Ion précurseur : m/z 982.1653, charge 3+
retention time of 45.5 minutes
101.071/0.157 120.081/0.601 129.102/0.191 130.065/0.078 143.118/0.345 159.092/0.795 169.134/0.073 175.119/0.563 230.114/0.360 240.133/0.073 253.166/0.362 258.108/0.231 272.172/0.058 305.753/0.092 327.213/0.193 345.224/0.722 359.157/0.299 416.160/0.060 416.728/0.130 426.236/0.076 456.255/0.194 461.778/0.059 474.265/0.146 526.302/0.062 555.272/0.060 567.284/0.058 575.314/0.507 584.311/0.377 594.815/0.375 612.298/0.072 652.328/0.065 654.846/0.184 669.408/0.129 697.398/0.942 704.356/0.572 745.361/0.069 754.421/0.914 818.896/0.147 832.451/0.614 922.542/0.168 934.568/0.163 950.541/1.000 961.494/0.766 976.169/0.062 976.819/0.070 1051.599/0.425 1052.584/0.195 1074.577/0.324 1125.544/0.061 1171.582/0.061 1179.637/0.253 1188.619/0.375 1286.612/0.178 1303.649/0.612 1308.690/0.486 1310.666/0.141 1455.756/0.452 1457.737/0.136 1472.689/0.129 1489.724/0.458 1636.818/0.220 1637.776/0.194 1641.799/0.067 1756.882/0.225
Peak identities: 175.119 is y_1; 345.224 is y_3; 474.265 is y_4; 575.314 is y_5; 704.356 is y_6; 832.451 is y_7; 416.728 is y_7^2; 961.494 is y_8; 1074.577 is y_9; 1188.619 is y_10; 594.815 is y_10^2; 1303.649 is y_11; 652.328 is y_11^2; 1489.724 is y_12; 745.361 is y_12^2; 818.896 is y_13^2; 327.213 is b_2; 456.255 is b_3; 584.311 is b_4; 697.398 is b_5; 754.421 is b_6; 426.236 is b_7^2; 950.541 is b_8; 526.302 is b_9^2; 1179.637 is b_10; 1308.690 is b_11; 654.846 is b_11^2; 1455.756 is b_12; 1171.582 is y_10-NH3; 1286.612 is y_11-NH3; 1472.689 is y_12-NH3; 567.284 is b_4-NH3; 143.118 is a_1; 669.408 is a_5; 922.542 is a_8; 976.169 is prec-H2O^3; 230.114 is int(TQ); 258.108 is int(EQ); 359.157 is int(TQE); 555.272 is int(PVTQE); 101.071 is Imm-Q; 120.081 is Imm-F; 159.092 is Imm-W
Top hit: (cam)-LREQLGPVTQEFWDNLEKETEGLR
ID confidence: 70%
Competing matches: none of these, 30%

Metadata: The sample is from Homo sapiens. The study characterises the protein composition of HDL particles isolated from plasma of non-diabetic hemodialysis patients and compares it with HDL from healthy potential kidney donors. Label-free quantification identifies HDL proteins that are more or less abundant in hemodialysis patients. Recorded for this sample: material: HDL from plasma; clinical group: hemodialysis, non-diabetic. Protease for the digest: trypsin. Data acquired on Q Exactive.